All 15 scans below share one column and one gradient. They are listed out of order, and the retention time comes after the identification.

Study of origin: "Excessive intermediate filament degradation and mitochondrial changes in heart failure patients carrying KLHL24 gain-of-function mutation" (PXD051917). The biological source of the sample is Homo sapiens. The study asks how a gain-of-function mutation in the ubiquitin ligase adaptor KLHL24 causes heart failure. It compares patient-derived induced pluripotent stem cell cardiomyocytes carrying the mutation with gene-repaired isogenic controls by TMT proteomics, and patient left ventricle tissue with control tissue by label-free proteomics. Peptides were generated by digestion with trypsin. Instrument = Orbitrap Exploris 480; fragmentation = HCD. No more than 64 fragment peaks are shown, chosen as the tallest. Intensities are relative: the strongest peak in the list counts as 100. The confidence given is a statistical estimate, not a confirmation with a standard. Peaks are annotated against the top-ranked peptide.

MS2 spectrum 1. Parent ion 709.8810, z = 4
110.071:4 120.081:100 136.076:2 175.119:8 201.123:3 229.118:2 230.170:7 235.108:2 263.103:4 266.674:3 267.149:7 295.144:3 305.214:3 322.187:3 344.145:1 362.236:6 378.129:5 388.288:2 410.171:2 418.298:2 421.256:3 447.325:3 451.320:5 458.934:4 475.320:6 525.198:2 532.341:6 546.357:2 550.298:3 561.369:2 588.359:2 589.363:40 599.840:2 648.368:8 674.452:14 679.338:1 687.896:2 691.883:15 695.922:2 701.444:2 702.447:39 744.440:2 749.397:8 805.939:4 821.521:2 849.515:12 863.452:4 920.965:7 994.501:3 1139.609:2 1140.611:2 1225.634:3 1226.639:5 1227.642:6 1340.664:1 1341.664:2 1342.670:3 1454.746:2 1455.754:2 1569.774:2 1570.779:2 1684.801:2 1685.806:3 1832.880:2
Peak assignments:
175.119,y1+
322.187,y2+
421.256,y3+
550.298,y4+
679.338,y5+
599.840,y7++
648.368,y8++
691.883,y9++
749.397,y10++
805.939,y11++
863.452,y12++
920.965,y13++
994.501,y14++
362.236,b1+
475.320,b2+
532.341,b3+
589.363,b4+
702.447,b5+
849.515,b6+
1226.639,b9+
1454.746,b11+
447.325,a2+
561.369,a4+
674.452,a5+
821.521,a6+
201.123,internal-DL-CO
229.118,internal-DL
235.108,internal-FD-CO
263.103,internal-FD
267.149,internal-FF-CO
295.144,internal-FF
344.145,internal-DDL
378.129,internal-FDD
410.171,internal-FFD
525.198,internal-FFDD
120.081,immonium F
305.214,cleaved tag
1227.642,b9+ M+1
1455.754,b11+ M+1
Interpretation: (tmtpro)-GIGGIFFDDLDSPSK(tmtpro)EEVFR
Estimated probability: 0.99
Lower-ranked matches: -
Recorded at 125.3 min

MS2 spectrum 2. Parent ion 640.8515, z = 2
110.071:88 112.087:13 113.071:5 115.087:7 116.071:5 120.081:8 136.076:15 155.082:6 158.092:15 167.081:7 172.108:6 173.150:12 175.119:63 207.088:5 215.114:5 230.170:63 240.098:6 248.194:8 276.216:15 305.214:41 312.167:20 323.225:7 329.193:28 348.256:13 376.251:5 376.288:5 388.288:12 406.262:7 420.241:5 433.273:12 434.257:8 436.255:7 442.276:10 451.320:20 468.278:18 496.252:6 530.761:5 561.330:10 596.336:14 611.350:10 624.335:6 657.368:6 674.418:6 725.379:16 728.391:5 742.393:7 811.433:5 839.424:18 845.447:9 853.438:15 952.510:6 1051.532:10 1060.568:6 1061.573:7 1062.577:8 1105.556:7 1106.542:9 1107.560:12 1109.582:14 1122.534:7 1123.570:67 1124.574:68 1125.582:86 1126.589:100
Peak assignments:
175.119,y1+
329.193,y3+
442.276,y4+
657.368,y6+
845.447,y8+
436.255,b1+
624.335,b3+
839.424,b5+
952.510,b6+
158.092,y1-NH3+
215.114,y2-NH3+
312.167,y3-NH3+
596.336,a3+
811.433,a5+
112.087,immonium R-NH3
305.214,cleaved tag
Interpretation: (tmtpro)-MSTSQIPGR
Estimated probability: 0.99
Lower-ranked matches: -
Recorded at 64.0 min

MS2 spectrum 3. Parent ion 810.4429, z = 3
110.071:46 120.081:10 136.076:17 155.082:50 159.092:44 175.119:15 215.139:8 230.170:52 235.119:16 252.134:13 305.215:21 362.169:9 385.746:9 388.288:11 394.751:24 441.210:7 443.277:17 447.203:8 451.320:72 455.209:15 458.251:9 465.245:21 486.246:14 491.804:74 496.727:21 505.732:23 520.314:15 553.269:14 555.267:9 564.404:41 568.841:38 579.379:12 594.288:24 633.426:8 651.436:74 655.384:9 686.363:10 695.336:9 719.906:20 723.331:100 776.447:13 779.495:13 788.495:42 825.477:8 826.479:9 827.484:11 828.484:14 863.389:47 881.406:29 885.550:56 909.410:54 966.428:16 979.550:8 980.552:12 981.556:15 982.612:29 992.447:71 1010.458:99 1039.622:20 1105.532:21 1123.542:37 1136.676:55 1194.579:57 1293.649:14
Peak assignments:
451.320,y1+
564.404,y2+
651.436,y3+
788.495,y4+
394.751,y4++
885.550,y5+
443.277,y5++
491.804,y6++
1039.622,y7+
520.314,y7++
1136.676,y8+
568.841,y8++
465.245,b1+
594.288,b2+
723.331,b3+
909.410,b4+
1010.458,b5+
1123.542,b6+
1194.579,b7+
1293.649,b8+
633.426,y3-H2O+
385.746,y4-H2O++
992.447,b5-H2O+
1105.532,b6-H2O+
695.336,a3+
155.082,internal-PG
215.139,internal-TI
235.119,internal-PH
252.134,internal-PGP
486.246,internal-PGPPH
110.071,immonium H
159.092,immonium W
305.215,cleaved tag
Interpretation: (tmtpro)-C(cam)EEWTIAVPGPPHSLK(tmtpro)
Estimated probability: 0.99
Lower-ranked matches: -
Recorded at 102.7 min

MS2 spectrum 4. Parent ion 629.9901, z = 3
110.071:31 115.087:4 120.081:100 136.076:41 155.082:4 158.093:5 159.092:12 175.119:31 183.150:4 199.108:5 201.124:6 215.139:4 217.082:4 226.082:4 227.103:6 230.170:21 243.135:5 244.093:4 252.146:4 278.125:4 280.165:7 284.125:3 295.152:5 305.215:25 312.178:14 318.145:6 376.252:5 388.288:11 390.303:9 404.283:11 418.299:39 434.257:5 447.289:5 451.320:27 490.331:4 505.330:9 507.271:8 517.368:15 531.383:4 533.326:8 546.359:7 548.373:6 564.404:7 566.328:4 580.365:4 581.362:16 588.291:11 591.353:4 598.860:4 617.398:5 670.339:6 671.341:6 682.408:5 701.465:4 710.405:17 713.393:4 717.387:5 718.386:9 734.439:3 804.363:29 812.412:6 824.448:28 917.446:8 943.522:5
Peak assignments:
175.119,y1+
312.178,y2+
588.291,y4+
804.363,y6+
917.446,y7+
418.299,b1+
581.362,b2+
710.405,b3+
824.448,b4+
158.093,y1-NH3+
295.152,y2-NH3+
390.303,a1+
682.408,a3+
201.124,internal-IS
217.082,internal-SE
226.082,internal-EN-H2O
244.093,internal-EN
110.071,immonium H
120.081,immonium F
136.076,immonium Y
305.215,cleaved tag
Interpretation: (tmtpro)-LYENFISEFEHR
Estimated probability: 0.99
Lower-ranked matches: -
Recorded at 118.1 min

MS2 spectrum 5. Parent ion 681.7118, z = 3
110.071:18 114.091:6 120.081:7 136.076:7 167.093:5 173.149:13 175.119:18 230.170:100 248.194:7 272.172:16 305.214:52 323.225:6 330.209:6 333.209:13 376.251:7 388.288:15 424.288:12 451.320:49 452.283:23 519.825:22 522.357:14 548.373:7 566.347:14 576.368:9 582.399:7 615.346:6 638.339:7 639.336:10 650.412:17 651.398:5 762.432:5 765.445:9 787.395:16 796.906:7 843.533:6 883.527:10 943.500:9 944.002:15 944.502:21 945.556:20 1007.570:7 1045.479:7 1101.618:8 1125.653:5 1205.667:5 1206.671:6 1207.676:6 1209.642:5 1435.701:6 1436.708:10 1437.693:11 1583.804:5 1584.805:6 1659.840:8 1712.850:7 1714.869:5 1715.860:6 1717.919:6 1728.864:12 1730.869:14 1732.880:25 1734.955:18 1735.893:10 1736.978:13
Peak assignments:
451.320,y1+
566.347,y2+
452.283,b1+
615.346,b2+
787.395,b4+
1045.479,b6+
796.906,b8++
424.288,a1+
120.081,immonium F
136.076,immonium Y
305.214,cleaved tag
Interpretation: (tmtpro)-FYGDEEK(tmtpro)DK(tmtpro)
Estimated probability: 0.99
Lower-ranked matches: -
Recorded at 76.6 min

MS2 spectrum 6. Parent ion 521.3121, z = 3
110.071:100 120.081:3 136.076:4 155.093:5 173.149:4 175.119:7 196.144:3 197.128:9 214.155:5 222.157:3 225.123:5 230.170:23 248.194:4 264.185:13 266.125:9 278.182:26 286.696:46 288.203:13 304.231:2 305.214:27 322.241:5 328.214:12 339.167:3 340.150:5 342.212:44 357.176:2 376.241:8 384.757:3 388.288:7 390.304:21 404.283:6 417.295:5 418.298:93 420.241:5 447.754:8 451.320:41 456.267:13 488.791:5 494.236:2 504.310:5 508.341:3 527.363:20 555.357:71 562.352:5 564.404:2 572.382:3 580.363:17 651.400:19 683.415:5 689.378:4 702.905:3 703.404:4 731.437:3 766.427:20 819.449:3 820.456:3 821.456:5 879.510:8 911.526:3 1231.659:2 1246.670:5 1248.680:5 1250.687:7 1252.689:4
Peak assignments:
451.320,y1+
580.363,y2+
651.400,y3+
766.427,y4+
879.510,y5+
418.298,b1+
555.357,b2+
278.182,b2++
683.415,b3+
342.212,b3++
911.526,b5+
456.267,b5++
562.352,y2-H2O+
447.754,b5-NH3++
390.304,a1+
527.363,a2+
266.125,internal-HQ
357.176,internal-QLD
494.236,internal-HQLD
110.071,immonium H
305.214,cleaved tag
Interpretation: (tmtpro)-LHQLDAEK(tmtpro)
Estimated probability: 0.99
Lower-ranked matches: -
Recorded at 70.5 min

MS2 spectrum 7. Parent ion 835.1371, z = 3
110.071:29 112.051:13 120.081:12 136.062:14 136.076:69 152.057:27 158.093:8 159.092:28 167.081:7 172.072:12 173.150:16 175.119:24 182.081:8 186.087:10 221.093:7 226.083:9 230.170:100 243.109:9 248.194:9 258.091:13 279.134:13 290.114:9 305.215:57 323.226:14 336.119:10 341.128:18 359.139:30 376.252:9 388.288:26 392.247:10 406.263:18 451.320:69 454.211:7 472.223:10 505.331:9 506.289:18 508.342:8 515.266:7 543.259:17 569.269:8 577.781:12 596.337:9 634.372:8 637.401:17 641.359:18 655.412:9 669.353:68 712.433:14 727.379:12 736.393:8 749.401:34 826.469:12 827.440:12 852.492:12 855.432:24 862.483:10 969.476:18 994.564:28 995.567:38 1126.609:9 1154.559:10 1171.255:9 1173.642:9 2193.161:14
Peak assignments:
451.320,y1+
637.401,y2+
852.492,y4+
406.263,b1+
505.331,b2+
634.372,b3+
749.401,b4+
862.483,b5+
826.469,b9++
159.092,immonium W
305.215,cleaved tag
Interpretation: (tmtpro)-TVEDLK(tmtpro)NNESQWK(tmtpro)
Estimated probability: 0.99
Lower-ranked matches: -
Recorded at 88.9 min

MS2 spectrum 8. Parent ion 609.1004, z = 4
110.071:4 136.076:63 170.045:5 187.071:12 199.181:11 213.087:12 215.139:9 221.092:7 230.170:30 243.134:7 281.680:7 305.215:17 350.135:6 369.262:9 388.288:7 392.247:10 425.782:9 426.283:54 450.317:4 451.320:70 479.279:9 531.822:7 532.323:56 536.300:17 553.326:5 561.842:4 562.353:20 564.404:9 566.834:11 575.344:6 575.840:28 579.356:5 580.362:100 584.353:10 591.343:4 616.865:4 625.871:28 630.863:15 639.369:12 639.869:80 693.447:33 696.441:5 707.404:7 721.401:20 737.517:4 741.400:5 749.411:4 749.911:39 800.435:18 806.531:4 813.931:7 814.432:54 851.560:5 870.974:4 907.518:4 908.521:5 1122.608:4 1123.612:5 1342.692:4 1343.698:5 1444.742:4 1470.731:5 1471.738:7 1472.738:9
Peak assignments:
451.320,y1+
580.362,y2+
693.447,y3+
806.531,y4+
737.517,b1+
369.262,b1++
851.560,b2+
426.283,b2++
532.323,b4++
575.840,b5++
639.869,b6++
721.401,b7++
749.911,b8++
814.432,b9++
870.974,b10++
562.353,y2-H2O+
281.680,y2-H2O++
566.834,b5-H2O++
630.863,b6-H2O++
741.400,b8-NH3++
187.071,internal-GE
213.087,internal-PD
215.139,internal-EL-CO
221.092,internal-YG
243.134,internal-EL
350.135,internal-YGE
136.076,immonium Y
305.215,cleaved tag
Interpretation: (tmtpro)-K(tmtpro)NPDSQYGELIEK(tmtpro)
Estimated probability: 0.99
Lower-ranked matches: -
Recorded at 85.7 min

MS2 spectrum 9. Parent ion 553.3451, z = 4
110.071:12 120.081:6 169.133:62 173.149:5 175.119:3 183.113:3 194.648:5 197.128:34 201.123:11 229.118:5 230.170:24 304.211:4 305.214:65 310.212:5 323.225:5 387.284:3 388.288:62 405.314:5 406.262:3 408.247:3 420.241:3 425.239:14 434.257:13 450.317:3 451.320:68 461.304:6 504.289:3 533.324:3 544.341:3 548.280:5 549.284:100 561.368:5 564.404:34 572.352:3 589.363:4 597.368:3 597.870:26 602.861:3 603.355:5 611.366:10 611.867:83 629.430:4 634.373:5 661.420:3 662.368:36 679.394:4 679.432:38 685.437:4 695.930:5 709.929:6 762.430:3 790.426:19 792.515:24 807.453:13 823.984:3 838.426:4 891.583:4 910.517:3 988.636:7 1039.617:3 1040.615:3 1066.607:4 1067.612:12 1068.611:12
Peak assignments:
451.320,y1+
564.404,y2+
679.432,y3+
792.515,y4+
891.583,y5+
988.636,y6+
434.257,b1+
549.284,b2+
662.368,b3+
790.426,b4+
611.867,b5++
709.929,b7++
823.984,b9++
661.420,y3-H2O+
602.861,b5-H2O++
603.355,b5-NH3++
406.262,a1+
634.373,a3+
762.430,a4+
169.133,internal-PV-CO
197.128,internal-PV
201.123,internal-DL-CO
229.118,internal-DL
310.212,internal-PVL
425.239,internal-PVLD
561.368,internal-QK(tmtpro)
629.430,internal-K(tmtpro)PV
305.214,cleaved tag
Interpretation: (tmtpro)-EDLQK(tmtpro)PVLDLK(tmtpro)
Estimated probability: 0.99
Lower-ranked matches: -
Recorded at 99.1 min

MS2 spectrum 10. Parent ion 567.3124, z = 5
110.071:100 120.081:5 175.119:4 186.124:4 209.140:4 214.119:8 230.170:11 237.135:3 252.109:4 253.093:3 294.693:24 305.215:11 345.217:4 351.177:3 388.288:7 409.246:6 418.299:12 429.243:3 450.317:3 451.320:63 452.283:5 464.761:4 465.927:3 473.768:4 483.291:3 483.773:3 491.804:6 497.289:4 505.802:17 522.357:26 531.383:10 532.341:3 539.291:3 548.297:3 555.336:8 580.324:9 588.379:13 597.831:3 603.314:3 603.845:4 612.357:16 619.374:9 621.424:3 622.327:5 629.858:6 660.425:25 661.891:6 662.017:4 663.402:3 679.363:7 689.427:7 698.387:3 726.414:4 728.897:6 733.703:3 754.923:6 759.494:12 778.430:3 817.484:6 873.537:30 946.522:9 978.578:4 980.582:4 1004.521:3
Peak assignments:
451.320,y1+
522.357,y2+
663.402,b4+
429.243,b6++
548.297,b8++
597.831,b9++
679.363,b10++
728.897,b11++
778.430,b12++
603.314,b14+++
622.327,b15+++
539.291,b8-H2O++
110.071,immonium H
120.081,immonium F
305.215,cleaved tag
Interpretation: (tmtpro)-TGISHGHTVYVVHDGFEGLAK(tmtpro)
Estimated probability: 0.99
Lower-ranked matches: -
Likely co-fragmented peptide: (tmtpro)-ILEVNHVNVEGATHK(tmtpro) (4+, m/z 567.83): b2+ 531.383, y2+ 588.379, b3+ 660.425, y3+ 689.427, b4+ 759.494, y5+ 817.484, b5+ 873.537, y6+ 946.522
Recorded at 83.7 min

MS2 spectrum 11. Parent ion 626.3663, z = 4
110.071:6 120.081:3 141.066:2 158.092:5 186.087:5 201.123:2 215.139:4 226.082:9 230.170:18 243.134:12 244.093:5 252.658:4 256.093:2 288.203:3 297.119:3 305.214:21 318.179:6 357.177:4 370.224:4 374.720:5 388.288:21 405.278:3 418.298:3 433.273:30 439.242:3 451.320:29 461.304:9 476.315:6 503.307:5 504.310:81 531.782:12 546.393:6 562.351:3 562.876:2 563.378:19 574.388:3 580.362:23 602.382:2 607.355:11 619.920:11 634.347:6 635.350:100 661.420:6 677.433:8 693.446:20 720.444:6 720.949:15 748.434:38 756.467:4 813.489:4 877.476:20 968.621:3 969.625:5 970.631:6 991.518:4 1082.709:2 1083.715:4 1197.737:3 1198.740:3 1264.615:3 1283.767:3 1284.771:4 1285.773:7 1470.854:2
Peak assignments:
451.320,y1+
580.362,y2+
693.446,y3+
563.378,y4++
619.920,y5++
677.433,y6++
720.949,y7++
756.467,y8++
813.489,y9++
433.273,b1+
504.310,b2+
635.350,b3+
748.434,b4+
877.476,b5+
991.518,b6+
1264.615,b9+
562.351,y2-H2O+
405.278,a1+
476.315,a2+
607.355,a3+
720.444,a4+
158.092,internal-NA-CO
186.087,internal-NA
215.139,internal-LE-CO
226.082,internal-EN-H2O
243.134,internal-LE
244.093,internal-EN
357.177,internal-LEN
546.393,internal-IK(tmtpro)
661.420,internal-DIK(tmtpro)
305.214,cleaved tag
Interpretation: (tmtpro)-QAMLENASDIK(tmtpro)LEK(tmtpro)
Estimated probability: 0.99
Lower-ranked matches: -
Recorded at 96.4 min

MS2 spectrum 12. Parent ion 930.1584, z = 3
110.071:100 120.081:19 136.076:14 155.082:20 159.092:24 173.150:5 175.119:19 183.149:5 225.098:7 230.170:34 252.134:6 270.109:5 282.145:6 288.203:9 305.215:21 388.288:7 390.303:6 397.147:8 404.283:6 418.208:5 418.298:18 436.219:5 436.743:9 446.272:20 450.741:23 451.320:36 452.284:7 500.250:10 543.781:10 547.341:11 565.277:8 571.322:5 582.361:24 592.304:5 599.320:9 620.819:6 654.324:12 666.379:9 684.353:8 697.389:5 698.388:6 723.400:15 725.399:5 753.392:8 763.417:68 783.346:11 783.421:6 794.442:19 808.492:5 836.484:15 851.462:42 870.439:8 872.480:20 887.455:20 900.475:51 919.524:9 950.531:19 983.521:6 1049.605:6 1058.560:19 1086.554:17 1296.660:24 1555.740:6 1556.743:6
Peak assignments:
451.320,y1+
582.361,y2+
697.389,y3+
794.442,y4+
851.462,y5+
950.531,y6+
1049.605,y7+
418.298,b1+
547.341,b2+
763.417,b4+
900.475,b5+
450.741,b5++
1086.554,b6+
543.781,b6++
592.304,b7++
620.819,b8++
870.439,b13++
390.303,a1+
872.480,a5+
1058.560,a6+
155.082,internal-PG
252.134,internal-PGP
270.109,internal-GPD
282.145,internal-PPS
436.219,internal-PGPPS
500.250,internal-PPSFA
599.320,internal-PPSFAV
110.071,immonium H
120.081,immonium F
159.092,immonium W
305.215,cleaved tag
Interpretation: (tmtpro)-IETDHWPGPPSFAVVGPDMK(tmtpro)
Estimated probability: 0.99
Lower-ranked matches: -
Recorded at 115.7 min

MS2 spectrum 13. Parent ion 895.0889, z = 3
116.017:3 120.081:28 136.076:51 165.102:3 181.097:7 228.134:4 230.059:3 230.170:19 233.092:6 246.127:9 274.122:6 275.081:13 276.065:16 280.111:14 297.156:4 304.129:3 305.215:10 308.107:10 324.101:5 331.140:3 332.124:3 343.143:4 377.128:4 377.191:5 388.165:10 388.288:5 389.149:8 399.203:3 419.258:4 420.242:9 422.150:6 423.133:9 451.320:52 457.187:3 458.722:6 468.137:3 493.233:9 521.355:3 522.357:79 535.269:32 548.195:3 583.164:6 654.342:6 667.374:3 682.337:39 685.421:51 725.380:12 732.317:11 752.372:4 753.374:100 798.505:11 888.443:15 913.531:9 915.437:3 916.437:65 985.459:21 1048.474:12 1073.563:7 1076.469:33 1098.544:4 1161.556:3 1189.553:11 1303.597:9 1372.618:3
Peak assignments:
451.320,y1+
522.357,y2+
685.421,y3+
798.505,y4+
913.531,y5+
1073.563,y6+
420.242,b1+
535.269,b2+
682.337,b3+
753.374,b4+
916.437,b5+
1076.469,b6+
1189.553,b7+
1303.597,b8+
654.342,a3+
725.380,a4+
888.443,a5+
1048.474,a6+
1161.556,a7+
228.134,internal-LN
246.127,internal-C(cam)L-CO
274.122,internal-C(cam)L
275.081,internal-NC(cam)
276.065,internal-C(cam)D
280.111,internal-C(cam)F-CO
308.107,internal-C(cam)F
324.101,internal-YC(cam)
388.165,internal-C(cam)LN
389.149,internal-C(cam)DL
422.150,internal-NC(cam)F
423.133,internal-FC(cam)D
468.137,internal-C(cam)FC(cam)
548.195,internal-C(cam)LNC(cam)
583.164,internal-C(cam)FC(cam)D
120.081,immonium F
136.076,immonium Y
305.215,cleaved tag
Interpretation: (tmtpro)-DDFAYC(cam)LNC(cam)FC(cam)DLYAK(tmtpro)
Estimated probability: 0.99
Lower-ranked matches: -
Recorded at 123.1 min

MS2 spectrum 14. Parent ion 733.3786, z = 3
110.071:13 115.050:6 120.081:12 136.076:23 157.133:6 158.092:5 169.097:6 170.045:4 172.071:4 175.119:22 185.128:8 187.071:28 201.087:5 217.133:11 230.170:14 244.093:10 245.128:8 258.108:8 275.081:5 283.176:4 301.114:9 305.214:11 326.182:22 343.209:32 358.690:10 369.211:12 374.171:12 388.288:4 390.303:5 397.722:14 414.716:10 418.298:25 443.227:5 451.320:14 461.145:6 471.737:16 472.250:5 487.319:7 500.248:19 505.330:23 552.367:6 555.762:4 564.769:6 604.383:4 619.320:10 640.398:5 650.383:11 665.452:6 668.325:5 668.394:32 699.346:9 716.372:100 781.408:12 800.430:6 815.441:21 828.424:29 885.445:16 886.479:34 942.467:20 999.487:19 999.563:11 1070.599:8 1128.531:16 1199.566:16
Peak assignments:
175.119,y1+
343.209,y3+
472.250,y4+
619.320,y5+
716.372,y6+
358.690,y6++
815.441,y7+
886.479,y8+
999.563,y9+
1070.599,y10+
418.298,b1+
505.330,b2+
668.394,b3+
828.424,b4+
885.445,b5+
942.467,b6+
999.487,b7+
1128.531,b8+
1199.566,b9+
158.092,y1-NH3+
326.182,y3-NH3+
699.346,y6-NH3+
487.319,b2-H2O+
650.383,b3-H2O+
390.303,a1+
640.398,a3+
800.430,a4+
115.050,internal-GG
157.133,internal-AL-CO
169.097,internal-PA
172.071,internal-GGG
185.128,internal-AL
187.071,internal-GE
201.087,internal-EA
217.133,internal-PF-CO
244.093,internal-GGE
245.128,internal-PF
258.108,internal-GEA
275.081,internal-C(cam)GG
301.114,internal-GGGE
374.171,internal-PFE
120.081,immonium F
136.076,immonium Y
305.214,cleaved tag
Interpretation: (tmtpro)-LSYC(cam)GGGEALAVPFEPAR
Estimated probability: 0.99
Lower-ranked matches: -
Recorded at 108.7 min

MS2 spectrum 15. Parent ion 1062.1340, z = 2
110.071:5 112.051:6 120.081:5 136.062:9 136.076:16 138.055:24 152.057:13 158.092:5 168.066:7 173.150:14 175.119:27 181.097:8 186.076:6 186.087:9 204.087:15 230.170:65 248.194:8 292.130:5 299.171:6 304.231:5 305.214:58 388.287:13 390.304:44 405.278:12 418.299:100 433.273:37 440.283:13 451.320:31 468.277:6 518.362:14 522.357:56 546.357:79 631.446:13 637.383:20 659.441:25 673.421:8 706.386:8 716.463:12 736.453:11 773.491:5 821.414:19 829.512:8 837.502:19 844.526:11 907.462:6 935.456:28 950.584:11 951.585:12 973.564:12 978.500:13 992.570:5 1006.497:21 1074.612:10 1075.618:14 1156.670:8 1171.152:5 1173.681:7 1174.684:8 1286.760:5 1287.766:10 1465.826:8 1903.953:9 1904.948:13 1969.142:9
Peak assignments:
451.320,y1+
522.357,y2+
637.383,y3+
736.453,y4+
837.502,y5+
950.584,y6+
418.299,b1+
546.357,b2+
659.441,b3+
716.463,b4+
844.526,b5+
973.564,b6+
1074.612,b7+
1173.681,b8+
1286.760,b9+
390.304,a1+
518.362,a2+
631.446,a3+
158.092,internal-GQ-CO
186.087,internal-GQ
299.171,internal-QIG
305.214,cleaved tag
951.585,y6+ M+1
1174.684,b8+ M+1
Interpretation: (tmtpro)-IQIGQETVITVDAK(tmtpro)
Estimated probability: 0.99
Lower-ranked matches: -
Recorded at 105.6 min